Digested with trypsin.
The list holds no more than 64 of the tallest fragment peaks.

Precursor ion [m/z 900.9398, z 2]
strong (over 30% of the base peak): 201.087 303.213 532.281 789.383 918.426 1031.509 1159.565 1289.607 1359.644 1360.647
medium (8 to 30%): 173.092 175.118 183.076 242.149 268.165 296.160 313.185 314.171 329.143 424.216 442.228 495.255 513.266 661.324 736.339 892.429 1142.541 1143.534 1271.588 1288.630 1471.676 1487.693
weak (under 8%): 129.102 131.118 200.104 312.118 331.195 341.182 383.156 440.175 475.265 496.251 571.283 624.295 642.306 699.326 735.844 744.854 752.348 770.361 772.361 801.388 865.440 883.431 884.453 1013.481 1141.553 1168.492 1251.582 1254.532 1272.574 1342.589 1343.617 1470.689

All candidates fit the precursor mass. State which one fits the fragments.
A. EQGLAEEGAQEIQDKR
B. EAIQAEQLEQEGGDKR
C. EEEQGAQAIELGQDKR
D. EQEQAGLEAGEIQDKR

The answer is EAIQAEQLEQEGGDKR, option B. Tally of matched b and y ions: 2 for A, 17 for B, 2 for C and 2 for D.

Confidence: near certain, 99%
Peak annotations: 303.21 is y2, 1360.65 is y12 isotope, 918.43 is y8, 1359.64 is y12, 1159.57 is y10, 201.09 is b2, 1031.51 is y9, 532.28 is y5, 789.38 is y7, 1487.69 is y13, 661.32 is y6, 175.12 is y1, 242.15 is internal-IQ, 296.16 is b3-H2O, 495.26 is b5-H2O, 513.27 is b5, 442.23 is b4, 1271.59 is y11-NH3, 424.22 is b4-H2O, 313.19 is internal-AIQ, 1143.53 is y10-NH3 isotope, 314.17 is b3, 329.14 is internal-QAE, 1142.54 is y10-NH3, 892.43 is parent-NH3²⁺, 183.08 is b2-H2O, 173.09 is a2, 770.36 is b7, 642.31 is b6, 200.10 is internal-QA, 1251.58 is b11-H2O, 1470.69 is y13-NH3, 735.84 is y13-NH3²⁺, 624.30 is b6-H2O, 1141.55 is y10-H2O, 475.27 is y4, 752.35 is b7-H2O, 571.28 is y10-H2O²⁺, 772.36 is y7-NH3, 865.44 is b8-H2O